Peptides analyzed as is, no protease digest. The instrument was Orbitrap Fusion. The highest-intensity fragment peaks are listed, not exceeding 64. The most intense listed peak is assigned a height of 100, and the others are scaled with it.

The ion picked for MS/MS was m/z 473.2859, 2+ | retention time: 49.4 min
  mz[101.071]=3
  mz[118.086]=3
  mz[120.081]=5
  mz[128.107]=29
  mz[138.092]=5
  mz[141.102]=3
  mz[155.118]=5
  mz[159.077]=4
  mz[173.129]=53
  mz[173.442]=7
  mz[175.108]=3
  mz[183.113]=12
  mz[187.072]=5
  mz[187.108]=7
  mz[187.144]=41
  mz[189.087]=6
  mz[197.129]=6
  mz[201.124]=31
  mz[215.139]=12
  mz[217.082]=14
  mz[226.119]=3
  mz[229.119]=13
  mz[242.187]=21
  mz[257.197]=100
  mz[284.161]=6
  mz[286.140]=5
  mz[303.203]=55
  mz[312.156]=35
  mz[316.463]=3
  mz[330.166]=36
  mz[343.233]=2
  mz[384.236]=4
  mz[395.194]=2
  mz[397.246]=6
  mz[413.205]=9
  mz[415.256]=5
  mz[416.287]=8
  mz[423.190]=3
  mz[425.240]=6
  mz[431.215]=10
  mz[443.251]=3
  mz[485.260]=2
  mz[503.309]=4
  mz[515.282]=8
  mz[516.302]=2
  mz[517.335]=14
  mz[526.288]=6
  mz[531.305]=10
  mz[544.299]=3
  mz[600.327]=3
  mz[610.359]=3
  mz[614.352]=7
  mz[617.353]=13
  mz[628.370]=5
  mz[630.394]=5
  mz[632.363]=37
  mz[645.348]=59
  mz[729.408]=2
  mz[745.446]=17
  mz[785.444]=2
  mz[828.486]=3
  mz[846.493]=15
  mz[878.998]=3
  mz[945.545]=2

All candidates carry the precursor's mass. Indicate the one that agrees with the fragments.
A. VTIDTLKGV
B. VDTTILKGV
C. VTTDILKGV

Choice A, VTIDTLKGV.

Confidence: near certain, 99%
Fragment assignments: y1 118.086 | a2 173.129 | y2 175.108 | b2-H2O 183.113 | b2 201.124 | y3 303.203 | internal-TID-H2O 312.156 | internal-TID 330.166 | internal-TLK 343.233 | y4 416.287 | internal-TIDT 431.215 | internal-IDTL 443.251 | y5 517.335 | y6-H2O 614.352 | y6 632.363 | y7 745.446 | b8 828.486 | y8 846.493